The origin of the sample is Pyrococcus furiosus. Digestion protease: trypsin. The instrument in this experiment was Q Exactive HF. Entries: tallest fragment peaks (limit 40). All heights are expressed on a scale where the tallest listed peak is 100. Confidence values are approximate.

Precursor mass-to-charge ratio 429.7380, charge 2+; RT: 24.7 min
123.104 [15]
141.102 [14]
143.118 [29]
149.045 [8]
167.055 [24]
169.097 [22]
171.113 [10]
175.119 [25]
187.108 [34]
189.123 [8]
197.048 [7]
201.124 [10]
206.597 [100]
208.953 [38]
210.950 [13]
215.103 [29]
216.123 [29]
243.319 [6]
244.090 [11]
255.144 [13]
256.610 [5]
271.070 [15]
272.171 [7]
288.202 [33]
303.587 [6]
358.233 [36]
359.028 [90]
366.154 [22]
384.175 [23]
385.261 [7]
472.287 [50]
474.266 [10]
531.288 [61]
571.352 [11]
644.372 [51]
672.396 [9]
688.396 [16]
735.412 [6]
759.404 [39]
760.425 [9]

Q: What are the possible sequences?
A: VDLGGEIR (confidence 99%)

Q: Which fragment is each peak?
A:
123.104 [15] n/a
141.102 [14] n/a
143.118 [29] n/a
149.045 [8] n/a
167.055 [24] n/a
169.097 [22] n/a
171.113 [10] n/a
175.119 [25] y1
187.108 [34] a2
189.123 [8] n/a
197.048 [7] n/a
201.124 [10] n/a
206.597 [100] n/a
208.953 [38] n/a
210.950 [13] n/a
215.103 [29] b2
216.123 [29] n/a
243.319 [6] n/a
244.090 [11] n/a
255.144 [13] n/a
256.610 [5] n/a
271.070 [15] n/a
272.171 [7] n/a
288.202 [33] y2
303.587 [6] n/a
358.233 [36] n/a
359.028 [90] n/a
366.154 [22] n/a
384.175 [23] n/a
385.261 [7] n/a
472.287 [50] n/a
474.266 [10] y4
531.288 [61] y5
571.352 [11] n/a
644.372 [51] y6
672.396 [9] n/a
688.396 [16] n/a
735.412 [6] n/a
759.404 [39] y7
760.425 [9] n/a

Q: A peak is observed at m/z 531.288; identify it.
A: Assignment for m/z 531.288: y5, i.e. the last 5 residues (GGEIR), charge 1+.

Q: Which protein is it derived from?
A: Methionine--tRNA ligase (metG, Q8U221), residues 652 to 659.